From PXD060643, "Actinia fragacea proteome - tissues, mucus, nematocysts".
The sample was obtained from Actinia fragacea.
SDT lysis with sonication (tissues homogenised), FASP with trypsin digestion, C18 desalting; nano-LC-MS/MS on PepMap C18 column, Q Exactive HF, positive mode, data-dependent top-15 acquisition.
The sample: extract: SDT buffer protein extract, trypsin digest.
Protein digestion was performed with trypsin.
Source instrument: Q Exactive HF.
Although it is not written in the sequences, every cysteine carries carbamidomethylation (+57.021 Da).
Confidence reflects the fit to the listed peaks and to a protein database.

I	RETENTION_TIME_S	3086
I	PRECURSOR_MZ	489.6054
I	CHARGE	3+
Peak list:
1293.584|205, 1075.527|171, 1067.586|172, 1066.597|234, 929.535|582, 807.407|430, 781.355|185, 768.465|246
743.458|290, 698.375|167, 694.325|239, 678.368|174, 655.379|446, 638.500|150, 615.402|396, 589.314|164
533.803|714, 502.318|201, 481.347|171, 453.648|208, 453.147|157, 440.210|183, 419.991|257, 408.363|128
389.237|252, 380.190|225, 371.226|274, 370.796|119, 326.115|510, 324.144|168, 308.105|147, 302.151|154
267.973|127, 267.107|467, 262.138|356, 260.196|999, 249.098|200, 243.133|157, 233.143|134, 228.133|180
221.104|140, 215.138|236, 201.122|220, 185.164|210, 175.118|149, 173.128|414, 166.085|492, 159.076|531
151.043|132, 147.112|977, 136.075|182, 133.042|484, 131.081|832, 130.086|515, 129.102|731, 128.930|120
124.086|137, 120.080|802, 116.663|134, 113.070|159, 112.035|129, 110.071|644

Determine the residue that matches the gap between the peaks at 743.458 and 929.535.
Gap of 186.077 observed, consistent with residue mass 186.079 for tryptophan (W).

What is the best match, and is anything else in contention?
1. ASIEHWQLIELK, very high

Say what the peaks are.
147.112 → y1
260.196 → y2
389.237 → y3
502.318 → y4
615.402 → y5
743.458 → y6
929.535 → y7
1066.597 → y8
533.803 → y8++
698.375 → y11++
159.076 → b2
129.102 → y1-H2O
130.086 → y1-NH3
371.226 → y3-H2O
589.314 → y9-H2O++
131.081 → a2
173.128 → internal SI-CO
201.122 → internal SI
215.138 → internal IE-CO
243.133 → internal IE
249.098 → internal EH-H2O
267.107 → internal EH
324.144 → internal HW
380.190 → internal IEH
110.071 → imm. H

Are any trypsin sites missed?
Missed cleavages: none.

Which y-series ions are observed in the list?
y1, y2, y3, y4, y5, y6, y7, y8 and y11.